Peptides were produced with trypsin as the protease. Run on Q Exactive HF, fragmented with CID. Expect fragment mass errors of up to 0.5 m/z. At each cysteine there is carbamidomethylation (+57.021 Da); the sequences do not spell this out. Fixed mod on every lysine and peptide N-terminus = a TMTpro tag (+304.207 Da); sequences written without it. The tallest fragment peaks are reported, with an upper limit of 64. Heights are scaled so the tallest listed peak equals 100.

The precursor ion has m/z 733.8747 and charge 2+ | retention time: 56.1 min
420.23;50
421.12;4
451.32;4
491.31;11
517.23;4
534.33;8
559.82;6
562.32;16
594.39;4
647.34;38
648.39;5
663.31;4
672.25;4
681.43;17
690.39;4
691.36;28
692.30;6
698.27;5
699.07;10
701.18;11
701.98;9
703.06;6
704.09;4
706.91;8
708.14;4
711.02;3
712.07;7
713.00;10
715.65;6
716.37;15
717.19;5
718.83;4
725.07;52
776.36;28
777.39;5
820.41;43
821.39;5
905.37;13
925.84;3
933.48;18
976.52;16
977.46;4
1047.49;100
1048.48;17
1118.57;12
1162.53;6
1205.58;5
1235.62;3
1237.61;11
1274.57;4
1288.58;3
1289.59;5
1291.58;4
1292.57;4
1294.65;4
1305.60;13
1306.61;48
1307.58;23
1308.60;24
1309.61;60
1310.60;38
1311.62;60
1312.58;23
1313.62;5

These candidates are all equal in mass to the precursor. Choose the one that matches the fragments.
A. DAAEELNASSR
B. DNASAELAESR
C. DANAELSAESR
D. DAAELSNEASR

Answer: A (DAAEELNASSR). Tally of matched b and y ions: 15 for A, 8 for B, 6 for C and 11 for D.

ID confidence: near certain, 99%
Peaks accounted for: 647.34: y6; 776.36: y7; 905.37: y8; 976.52: y9; 1047.49: y10; 491.31: b2; 562.32: b3; 691.36: b4; 820.41: b5; 933.48: b6; 1118.57: b8; 1205.58: b9; 1292.57: b10; 517.23: y5-NH3; 1274.57: b10-H2O; 663.31: a4; 420.23: y4 or b1; 534.33: a3 or y5; 725.07: parent-H2O 2+; 648.39: y6 13C; 692.30: b4 13C; 777.39: y7 13C; 821.39: b5 13C; 977.46: y9 13C; 1048.48: y10 13C